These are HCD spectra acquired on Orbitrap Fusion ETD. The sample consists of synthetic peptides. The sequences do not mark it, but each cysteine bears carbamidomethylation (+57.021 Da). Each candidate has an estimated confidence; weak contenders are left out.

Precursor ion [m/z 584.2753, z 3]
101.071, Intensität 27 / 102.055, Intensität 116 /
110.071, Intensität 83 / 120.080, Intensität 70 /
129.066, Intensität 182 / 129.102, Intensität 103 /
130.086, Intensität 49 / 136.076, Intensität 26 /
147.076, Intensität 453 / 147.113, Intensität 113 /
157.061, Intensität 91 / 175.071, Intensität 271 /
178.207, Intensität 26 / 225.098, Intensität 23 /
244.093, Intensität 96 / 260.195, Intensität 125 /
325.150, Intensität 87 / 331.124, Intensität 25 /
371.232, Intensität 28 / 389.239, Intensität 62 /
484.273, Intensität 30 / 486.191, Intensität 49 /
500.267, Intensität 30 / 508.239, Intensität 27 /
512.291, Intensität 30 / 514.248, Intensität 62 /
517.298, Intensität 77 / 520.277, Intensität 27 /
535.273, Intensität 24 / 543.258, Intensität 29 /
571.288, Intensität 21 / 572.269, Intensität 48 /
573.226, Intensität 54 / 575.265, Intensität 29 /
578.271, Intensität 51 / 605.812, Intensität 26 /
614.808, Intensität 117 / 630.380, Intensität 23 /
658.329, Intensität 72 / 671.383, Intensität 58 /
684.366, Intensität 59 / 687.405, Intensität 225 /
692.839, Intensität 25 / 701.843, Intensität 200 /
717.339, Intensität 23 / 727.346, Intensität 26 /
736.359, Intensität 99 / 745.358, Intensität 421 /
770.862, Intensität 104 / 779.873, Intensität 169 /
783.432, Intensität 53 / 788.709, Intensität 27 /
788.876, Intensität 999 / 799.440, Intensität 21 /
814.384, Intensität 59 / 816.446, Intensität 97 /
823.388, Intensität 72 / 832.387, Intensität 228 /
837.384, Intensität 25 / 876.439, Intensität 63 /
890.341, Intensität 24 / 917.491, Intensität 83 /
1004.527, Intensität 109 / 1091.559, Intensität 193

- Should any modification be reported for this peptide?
  No modifications to list.

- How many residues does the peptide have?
  17 amino acid residues.

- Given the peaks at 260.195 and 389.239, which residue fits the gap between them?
  The spacing of 129.044 matches glutamate (E), whose residue mass is 129.043.

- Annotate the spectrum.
  101.071 is imm. Q, 102.055 is imm. E, 110.071 is imm. H, 129.102 is y1-H2O, 130.086 is y1-NH3, 147.076 is a2, 147.113 is y1, 157.061 is b2-H2O, 175.071 is b2, 225.098 is SH internal, 244.093 is b3-H2O, 260.195 is y2, 331.124 is b4-H2O, 371.232 is y3-H2O, 389.239 is y3, 484.273 is LQEL internal, 500.267 is y4-NH3, 517.298 is y4, 578.271 is prec-H2O+++, 605.812 is y11-H2O++, 614.808 is y11++, 630.380 is y5, 658.329 is y12++, 687.405 is y6, 692.839 is y13-H2O++, 701.843 is y13++, 736.359 is y14-H2O++, 745.358 is y14++, 779.873 is y15-H2O++, 788.876 is y15++, 816.446 is y7, 823.388 is y16-H2O++, 832.387 is y16++, 917.491 is y8, 1004.527 is y9, 1091.559 is y10

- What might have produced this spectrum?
  * SSSSSSHSSTEGLQELK (0.99)

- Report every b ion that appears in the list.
  b2.

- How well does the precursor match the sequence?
  The error is +1.4 ppm, given a calculated m/z of 584.2745.

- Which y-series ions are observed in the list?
  y1, y2, y3, y4, y5, y6, y7, y8, y9, y10, y11, y12, y13, y14, y15 and y16.